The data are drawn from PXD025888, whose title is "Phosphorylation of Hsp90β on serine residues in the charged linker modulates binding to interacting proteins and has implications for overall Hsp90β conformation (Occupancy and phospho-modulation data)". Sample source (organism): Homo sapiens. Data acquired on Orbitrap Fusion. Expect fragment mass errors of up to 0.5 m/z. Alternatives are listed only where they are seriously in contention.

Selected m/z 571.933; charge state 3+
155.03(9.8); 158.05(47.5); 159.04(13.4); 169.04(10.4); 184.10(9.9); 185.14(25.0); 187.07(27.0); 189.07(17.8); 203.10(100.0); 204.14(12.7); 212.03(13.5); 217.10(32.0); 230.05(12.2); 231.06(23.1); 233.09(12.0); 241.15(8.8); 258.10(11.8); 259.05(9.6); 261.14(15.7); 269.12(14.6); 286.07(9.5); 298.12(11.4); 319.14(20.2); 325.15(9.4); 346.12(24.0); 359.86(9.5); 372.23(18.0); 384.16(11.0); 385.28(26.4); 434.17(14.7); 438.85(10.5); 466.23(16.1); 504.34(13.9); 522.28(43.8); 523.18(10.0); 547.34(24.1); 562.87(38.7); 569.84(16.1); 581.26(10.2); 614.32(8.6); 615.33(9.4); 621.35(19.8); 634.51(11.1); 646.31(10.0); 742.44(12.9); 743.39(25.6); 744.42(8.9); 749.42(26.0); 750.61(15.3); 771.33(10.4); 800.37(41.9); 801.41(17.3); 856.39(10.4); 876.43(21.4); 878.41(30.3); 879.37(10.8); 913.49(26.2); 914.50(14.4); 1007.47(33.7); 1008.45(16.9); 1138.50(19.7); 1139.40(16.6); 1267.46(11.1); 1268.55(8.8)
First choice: MVSEEMEEQVHSIR(+10), secure, 99%
Formula: C63[13C]6H114N16[15N]4O26S2
Theoretical neutral mass: 1712.7737 Da
Bonds covered: 11 of 13
Source protein: Kinesin-like protein KIF2C (KIF2C, Q99661)
Protein's organism: Homo sapiens
Measured neutral mass: 1712.777 Da
Order taken from the database: M1-V2, S3-E4
Labelled peaks:
155.03(9.8) (?); 158.05(47.5) (?); 159.04(13.4) (?); 169.04(10.4) (?); 184.10(9.9) (?); 185.14(25.0) (y1); 187.07(27.0) (?); 189.07(17.8) (?); 203.10(100.0) (a2); 204.14(12.7) (?); 212.03(13.5) (?); 217.10(32.0) (?); 230.05(12.2) (?); 231.06(23.1) (b2); 233.09(12.0) (?); 241.15(8.8) (?); 258.10(11.8) (?); 259.05(9.6) (?); 261.14(15.7) (?); 269.12(14.6) (?); 286.07(9.5) (?); 298.12(11.4) (y2); 319.14(20.2) (?); 325.15(9.4) (?); 346.12(24.0) (?); 359.86(9.5) (?); 372.23(18.0) (?); 384.16(11.0) (?); 385.28(26.4) (y3); 434.17(14.7) (?); 438.85(10.5) (?); 466.23(16.1) (?); 504.34(13.9) (y8++ or y4-H2O); 522.28(43.8) (y4); 523.18(10.0) (y4 13C); 547.34(24.1) (b9++); 562.87(38.7) (?); 569.84(16.1) (y9++); 581.26(10.2) (?); 614.32(8.6) (?); 615.33(9.4) (?); 621.35(19.8) (y5); 634.51(11.1) (y10++); 646.31(10.0) (?); 742.44(12.9) (y12++); 743.39(25.6) (?); 744.42(8.9) (?); 749.42(26.0) (y6); 750.61(15.3) (y6 13C); 771.33(10.4) (?); 800.37(41.9) (?); 801.41(17.3) (?); 856.39(10.4) (?); 876.43(21.4) (?); 878.41(30.3) (y7); 879.37(10.8) (y7 13C); 913.49(26.2) (?); 914.50(14.4) (?); 1007.47(33.7) (y8); 1008.45(16.9) (y8 13C); 1138.50(19.7) (y9); 1139.40(16.6) (y9 13C); 1267.46(11.1) (y10); 1268.55(8.8) (y10 13C)